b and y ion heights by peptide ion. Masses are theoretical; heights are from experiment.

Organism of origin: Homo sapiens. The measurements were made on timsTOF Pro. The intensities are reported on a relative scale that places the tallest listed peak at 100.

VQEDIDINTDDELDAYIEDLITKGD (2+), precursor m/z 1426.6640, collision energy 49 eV
357.177	93	b3
420.209	100	y4
472.204	63	b4
533.293	74	y5
585.288	66	b5
646.377	45	y6
700.315	52	b6
761.404	74	y7
813.399	32	b7
890.447	43	y8
927.442	48	b8
1003.531	63	y9
1028.490	44	b9
1166.594	57	y10
1500.670	48	b13
1594.785	56	y14

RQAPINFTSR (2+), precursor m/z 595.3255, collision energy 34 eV
285.167	56	b2
356.204	58	b3
363.199	100	y3
510.267	64	y4
566.341	55	b5
680.384	95	b6
827.452	38	b7
834.447	40	y7
905.484	66	y8
1015.532	7	b9
1033.542	62	y9

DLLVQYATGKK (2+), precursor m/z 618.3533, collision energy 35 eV
229.118	34	b2
275.208	31	y2
332.229	24	y3
342.202	37	b3
433.277	31	y4
441.271	43	b4
504.314	46	y5
569.329	38	b5
667.377	100	y6
795.436	70	y7
894.504	81	y8
1007.588	33	y9
1089.594	22	b10

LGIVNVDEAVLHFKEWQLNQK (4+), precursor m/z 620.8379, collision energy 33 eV
275.171	8	y2
389.214	65	y3
497.308	55	b5
679.354	54	y10++
785.430	55	y12++
816.436	45	y6
820.949	63	y13++
885.470	47	y14++
942.984	62	y15++
945.479	40	y7
992.518	100	y16++
1049.539	59	y17++
1073.574	33	y8

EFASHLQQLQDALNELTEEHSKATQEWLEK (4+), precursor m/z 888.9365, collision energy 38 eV
471.227	81	b8++
527.769	61	b9++
572.246	31	b5
575.319	75	y4
591.799	49	b10++
649.312	83	b11++
684.831	78	b12++
685.330	35	b6
704.361	97	y5
743.370	45	y12++
813.389	43	b7
858.415	32	y14++
862.916	54	b15++
914.957	67	y15++
941.448	35	b8
969.981	61	b17++
979.479	64	y16++
1004.505	29	y8
1036.500	100	y17++
1054.532	33	b9
1093.042	68	y18++
1099.024	97	b19++
1128.561	44	y19++
1186.074	59	y20++
1370.675	51	y23++

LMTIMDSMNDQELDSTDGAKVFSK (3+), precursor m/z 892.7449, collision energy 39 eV
245.132	33	b2
346.180	61	b3
459.264	44	b4
608.377	49	y5
634.330	53	y12++
986.452	89	y18++
1039.542	25	y10
1043.965	52	y19++
1109.486	100	y20++
1154.569	26	y11
1166.028	65	y21++
1216.551	95	y22++

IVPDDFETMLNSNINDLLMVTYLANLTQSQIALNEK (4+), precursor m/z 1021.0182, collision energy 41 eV
390.198	87	y3
503.282	74	y4
566.304	57	y10++
574.320	63	y5
687.335	41	b6
715.386	100	y13++
815.462	44	y7
902.494	53	y8
917.425	89	b8
1019.038	76	y18++
1131.600	26	y10

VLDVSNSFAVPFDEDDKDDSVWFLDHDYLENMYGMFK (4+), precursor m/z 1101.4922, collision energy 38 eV
213.160	28	b2
328.187	100	b3
427.255	63	b4
514.287	22	b5
715.362	59	b7
862.430	23	b8
1032.536	26	b10
1098.484	36	b20++
1241.058	4	b22++
1384.604	28	y22++
1520.727	29	b14

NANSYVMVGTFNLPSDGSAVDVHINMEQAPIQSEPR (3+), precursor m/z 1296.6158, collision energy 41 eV
550.226	49	b5
649.294	100	b6
826.442	73	y7
874.941	12	y15++
879.403	68	b8
936.424	12	b9
1426.188	97	y26++
1432.155	12	b27++
1620.277	12	y30++

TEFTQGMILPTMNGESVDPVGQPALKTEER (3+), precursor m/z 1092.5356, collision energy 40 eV
607.272	49	b5
664.294	62	b6
795.334	19	b7
908.418	100	b8
1021.502	31	b9
1128.052	77	y21++
1128.601	35	y10
1184.594	58	y22++
1241.136	69	y23++
1335.167	46	y25++

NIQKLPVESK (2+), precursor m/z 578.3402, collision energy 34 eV
234.145	69	y2
363.187	52	y3
559.309	71	y5
597.372	100	b5
672.393	83	y6
694.425	6	b6
800.488	22	y7
928.546	33	y8
1041.630	56	y9